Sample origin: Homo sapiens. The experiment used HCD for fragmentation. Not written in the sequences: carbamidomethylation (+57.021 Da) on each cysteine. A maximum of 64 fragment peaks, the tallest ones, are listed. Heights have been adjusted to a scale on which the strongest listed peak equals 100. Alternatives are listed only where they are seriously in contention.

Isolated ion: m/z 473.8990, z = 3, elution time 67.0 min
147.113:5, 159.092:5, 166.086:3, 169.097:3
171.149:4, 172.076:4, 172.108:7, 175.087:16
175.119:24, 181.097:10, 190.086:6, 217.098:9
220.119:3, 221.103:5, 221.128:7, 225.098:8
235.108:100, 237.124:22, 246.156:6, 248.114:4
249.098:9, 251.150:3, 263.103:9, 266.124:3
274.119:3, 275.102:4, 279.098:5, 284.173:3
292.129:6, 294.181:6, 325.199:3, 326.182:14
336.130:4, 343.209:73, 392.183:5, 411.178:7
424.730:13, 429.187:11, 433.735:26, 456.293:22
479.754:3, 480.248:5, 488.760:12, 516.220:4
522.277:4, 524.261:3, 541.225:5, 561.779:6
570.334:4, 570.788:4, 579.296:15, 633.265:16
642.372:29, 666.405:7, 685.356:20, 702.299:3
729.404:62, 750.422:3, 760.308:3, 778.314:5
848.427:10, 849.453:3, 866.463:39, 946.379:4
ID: DFYQHSWLPAR
Estimated confidence: 0.99
Lower-ranked matches: nothing close
Theoretical neutral mass: 1418.6731 Da
Error: +1.4 ppm
Intensity explained: 70%
Cleavages seen: 8 of 10
Species: Homo sapiens
Measured neutral mass: 1418.675 Da
Order not fixed by the main ion series: D1-F2, Y3-Q4
Annotated peaks:
- 235.108: a2
- 343.209: y3
- 729.404: y6
- 866.463: y7
- 642.372: y5
- 433.735: y7++
- 175.119: y1
- 456.293: y4
- 579.296: y9++
- 326.182: y3-NH3
- 424.730: y7-H2O++
- 488.760: y8-H2O++
- 429.187: internal YQH
- 263.103: b2
- 225.098: internal HS
- 172.108: y3++
- 411.178: internal HSW
- 246.156: y2
- 292.129: internal YQ
- 159.092: W immonium
- 778.314: b6
- 570.788: y9-NH3++
- 516.220: internal YQHS
- 946.379: b7-H2O
- 325.199: y3-H2O
- 760.308: b6-H2O
- 266.124: internal QH
- 169.097: internal PA
- 274.119: internal SW
- 524.261: internal HSWL